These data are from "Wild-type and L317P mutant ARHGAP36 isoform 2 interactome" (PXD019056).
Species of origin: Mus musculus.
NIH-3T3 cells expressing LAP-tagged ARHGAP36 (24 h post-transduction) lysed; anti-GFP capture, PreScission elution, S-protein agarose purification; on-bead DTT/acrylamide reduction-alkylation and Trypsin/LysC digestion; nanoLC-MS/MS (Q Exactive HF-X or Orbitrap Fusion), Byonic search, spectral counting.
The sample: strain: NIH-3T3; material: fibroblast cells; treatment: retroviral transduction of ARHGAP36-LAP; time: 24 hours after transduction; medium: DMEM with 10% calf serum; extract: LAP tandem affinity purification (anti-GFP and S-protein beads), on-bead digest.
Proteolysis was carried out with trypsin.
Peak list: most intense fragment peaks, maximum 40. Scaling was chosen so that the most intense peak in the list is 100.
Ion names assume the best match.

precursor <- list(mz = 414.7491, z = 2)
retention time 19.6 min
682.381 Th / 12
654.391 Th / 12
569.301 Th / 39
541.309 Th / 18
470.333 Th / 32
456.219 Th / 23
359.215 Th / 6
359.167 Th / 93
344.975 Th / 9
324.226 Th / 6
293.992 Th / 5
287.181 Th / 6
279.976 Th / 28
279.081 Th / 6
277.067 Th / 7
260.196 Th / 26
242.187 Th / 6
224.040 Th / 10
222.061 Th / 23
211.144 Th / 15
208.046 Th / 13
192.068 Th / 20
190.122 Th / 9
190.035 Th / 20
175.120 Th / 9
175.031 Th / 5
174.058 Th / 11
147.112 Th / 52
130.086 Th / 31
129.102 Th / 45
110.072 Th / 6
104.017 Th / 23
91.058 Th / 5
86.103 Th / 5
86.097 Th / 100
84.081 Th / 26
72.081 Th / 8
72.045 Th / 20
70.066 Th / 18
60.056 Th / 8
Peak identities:
147.112	y1 +K
260.196	y2 +L
470.333	y4 +PL
359.167	b3 +RSD
456.219	b4 +P
569.301	b5 +L
682.381	b6 +L
129.102	y1-H2O
130.086	y1-NH3
242.187	y2-H2O
541.309	a5
654.391	a6
211.144	internal-PL
324.226	internal-PLL
70.066	imm(P)
84.081	imm(K-NH3)
86.097	imm(L/I)
Top candidate: RSDPLLK [good]
Elemental formula: C36H65N11O11; Theoretical neutral mass: 827.4865 Da; Error: -3.4 ppm; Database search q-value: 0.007; Protein: Protocadherin gamma-C3 (Pcdhgc3, Q91XX1); Position in protein: 768-774; Species: Mus musculus; Precursor neutral mass: 827.484 Da; Stretches of unproven order: R1-D3